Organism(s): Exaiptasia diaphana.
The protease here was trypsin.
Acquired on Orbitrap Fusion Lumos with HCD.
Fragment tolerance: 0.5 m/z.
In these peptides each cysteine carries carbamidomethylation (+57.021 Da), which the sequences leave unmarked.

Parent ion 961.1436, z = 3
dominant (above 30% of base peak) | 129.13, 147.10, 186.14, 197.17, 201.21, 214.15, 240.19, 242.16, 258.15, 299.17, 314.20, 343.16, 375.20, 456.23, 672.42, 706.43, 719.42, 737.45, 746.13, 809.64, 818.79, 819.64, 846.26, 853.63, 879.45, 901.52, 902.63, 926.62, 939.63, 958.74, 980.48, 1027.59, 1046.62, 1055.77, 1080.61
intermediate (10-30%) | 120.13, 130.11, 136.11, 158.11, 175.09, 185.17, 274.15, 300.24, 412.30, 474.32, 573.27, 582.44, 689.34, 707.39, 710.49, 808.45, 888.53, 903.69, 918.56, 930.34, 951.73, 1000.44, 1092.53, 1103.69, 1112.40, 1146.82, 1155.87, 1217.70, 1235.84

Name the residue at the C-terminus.
K = lysine.

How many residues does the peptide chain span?
27 residues long.

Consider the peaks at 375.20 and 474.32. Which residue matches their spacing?
The residue mass of valine (V) is 99.07, which matches the gap of 99.12.

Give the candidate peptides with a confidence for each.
{"NAILCSIGTVTDPNAHHDFVTSGVLDK": "confident"}

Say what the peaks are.
* 818.79 = y15^2+
* 299.17 = b3
* 1055.77 = y20^2+
* 186.14 = b2
* 129.13 = y1-H2O
* 375.20 = y3
* 901.52 = b17^2+
* 147.10 = y1
* 719.42 = y7
* 1080.61 = y10
* 158.11 = a2
* 412.30 = b4
* 1155.87 = y22^2+
* 1146.82 = y22-H2O^2+
* 120.13 = immonium F
* 1112.40 = y21^2+
* 930.34 = b9
* 1217.70 = y11
* 1235.84 = y23^2+
* 474.32 = y4

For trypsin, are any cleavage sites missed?
No missed cleavages.